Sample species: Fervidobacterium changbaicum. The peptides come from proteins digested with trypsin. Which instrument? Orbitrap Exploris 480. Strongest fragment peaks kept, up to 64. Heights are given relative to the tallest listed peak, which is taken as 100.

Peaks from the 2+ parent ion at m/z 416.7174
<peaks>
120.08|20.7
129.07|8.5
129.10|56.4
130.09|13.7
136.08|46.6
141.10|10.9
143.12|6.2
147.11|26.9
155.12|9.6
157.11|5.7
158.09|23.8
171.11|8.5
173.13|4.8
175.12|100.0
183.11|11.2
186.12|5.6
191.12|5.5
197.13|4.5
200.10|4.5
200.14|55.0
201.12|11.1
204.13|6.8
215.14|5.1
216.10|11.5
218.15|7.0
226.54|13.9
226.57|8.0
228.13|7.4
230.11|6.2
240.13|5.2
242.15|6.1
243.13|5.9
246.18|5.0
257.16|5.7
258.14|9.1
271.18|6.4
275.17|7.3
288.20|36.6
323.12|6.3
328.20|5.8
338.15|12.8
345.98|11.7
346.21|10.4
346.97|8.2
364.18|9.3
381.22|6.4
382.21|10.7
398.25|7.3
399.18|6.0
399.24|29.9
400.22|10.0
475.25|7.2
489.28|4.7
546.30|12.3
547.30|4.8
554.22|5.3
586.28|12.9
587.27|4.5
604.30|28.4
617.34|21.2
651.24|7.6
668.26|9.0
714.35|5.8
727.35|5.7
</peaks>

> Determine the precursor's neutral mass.
Applying (m/z − 1.00728) × 2 yields 831.420 Da.

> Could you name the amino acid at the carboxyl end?
It is arginine (R).

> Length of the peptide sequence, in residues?
8 residues in total.

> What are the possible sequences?
TNAGNTVR, 0.85 or NIEEAQK as its M+1 isotope, 0.05
Different peptides fit this precursor.

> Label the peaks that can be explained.
175.12 y1 +R; 489.28 y4 +NTV; 546.30 y5 +G; 617.34 y6 +A; 216.10 b2 +TN; 157.11 y1-H2O; 158.09 y1-NH3; 257.16 y2-NH3; 714.35 y7-NH3

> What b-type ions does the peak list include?
b2.

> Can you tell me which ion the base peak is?
m/z 175.12 corresponds to y1, i.e. the last residue (R), charge 1+.

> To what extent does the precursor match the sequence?
+0.4 ppm, based on a calculated m/z of 416.7172.